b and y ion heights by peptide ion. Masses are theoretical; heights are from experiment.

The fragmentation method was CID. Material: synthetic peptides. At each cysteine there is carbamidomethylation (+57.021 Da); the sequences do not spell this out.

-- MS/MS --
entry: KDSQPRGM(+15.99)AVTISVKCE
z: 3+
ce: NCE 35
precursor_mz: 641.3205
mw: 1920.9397
244.129,4 "b(2)"
268.131,2 "y(4)++"
278.640,1 "b(5)++"
308.091,29 "y(2)"
331.161,1 "b(3)"
368.189,2 "y(6)++"
385.201,19 "b(7)++"
418.713,3 "y(7)++"
436.186,8 "y(3)"
459.220,9 "b(4)"
468.247,7 "y(8)++"
494.237,19 "b(9)++"
535.254,14 "y(4)"
556.273,26 "b(5)"
577.283,26 "y(10)++"
594.296,13 "b(11)++"
622.286,42 "y(5)"
650.838,7 "b(12)++"
694.354,22 "b(13)++"
712.374,15 "b(6)"
732.371,28 "y(13)++"
735.371,36 "y(6)"
743.888,37 "b(14)++"
769.395,4 "b(7)"
796.400,4 "y(14)++"
807.935,36 "b(15)++"
836.418,27 "y(7)"
839.916,45 "y(15)++"
887.951,100 "b(16)++"
897.430,71 "y(16)++"
916.431,4 "b(8)"
935.487,4 "y(8)"
987.468,3 "b(9)"
1006.524,15 "y(9)"
1153.559,7 "y(10)"
1187.584,1 "b(11)"
1300.668,1 "b(12)"
1387.700,2 "b(13)"
1486.768,1 "b(14)"

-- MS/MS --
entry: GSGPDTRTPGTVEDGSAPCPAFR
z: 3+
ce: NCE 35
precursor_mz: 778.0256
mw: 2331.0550
299.135,1 "b(4)"
322.187,1 "y(2)"
336.159,1 "b(7)++"
374.184,13 "y(6)++"
393.224,1 "y(3)"
409.703,3 "y(7)++"
414.162,1 "b(5)"
453.219,1 "y(8)++"
481.729,1 "y(9)++"
490.277,15 "y(4)"
514.244,1 "b(11)++"
515.210,1 "b(6)"
563.778,4 "b(12)++"
603.764,1 "y(11)++"
628.299,10 "b(13)++"
650.308,3 "y(5)"
653.298,1 "y(12)++"
671.311,3 "b(7)"
685.813,16 "b(14)++"
703.822,2 "y(13)++"
714.323,9 "b(15)++"
732.333,2 "y(14)++"
747.361,100 "y(6)"
757.840,17 "b(16)++"
772.358,2 "b(8)"
793.358,40 "b(17)++"
818.398,13 "y(7)"
831.383,1 "y(16)++"
841.884,2 "b(18)++"
905.430,4 "y(8)"
921.900,9 "b(19)++"
926.433,1 "b(10)"
962.451,9 "y(9)"
1005.945,3 "b(21)++"
1027.480,1 "b(11)"
1065.997,1 "y(20)++"
1077.478,5 "y(10)"
1079.479,7 "b(22)++"
1094.508,1 "y(21)++"
1126.549,2 "b(12)"
1138.024,1 "y(22)++"
1206.521,3 "y(11)"
1255.591,1 "b(13)"
1305.589,1 "y(12)"
1370.618,1 "b(14)"
1427.640,1 "b(15)"
1463.658,1 "y(14)"
1514.672,1 "b(16)"
1585.709,5 "b(17)"

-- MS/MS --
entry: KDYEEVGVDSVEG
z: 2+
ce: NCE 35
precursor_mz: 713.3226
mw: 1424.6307
205.082,3 "y(2)"
244.129,1 "b(2)"
304.150,3 "y(3)"
391.182,3 "y(4)"
407.193,2 "b(3)"
411.187,1 "b(7)++"
460.722,1 "b(8)++"
506.209,24 "y(5)"
518.235,3 "b(9)++"
536.235,13 "b(4)"
561.751,11 "b(10)++"
605.278,5 "y(6)"
611.285,8 "b(11)++"
662.299,66 "y(7)"
665.278,29 "b(5)"
675.807,54 "b(12)++"
761.368,26 "y(8)"
764.346,100 "b(6)"
821.368,7 "b(7)"
890.410,11 "y(9)"
920.436,83 "b(8)"
1019.453,2 "y(10)"
1035.463,12 "b(9)"
1122.495,14 "b(10)"
1182.516,1 "y(11)"
1221.563,69 "b(11)"
1297.543,1 "y(12)"
1350.606,1 "b(12)"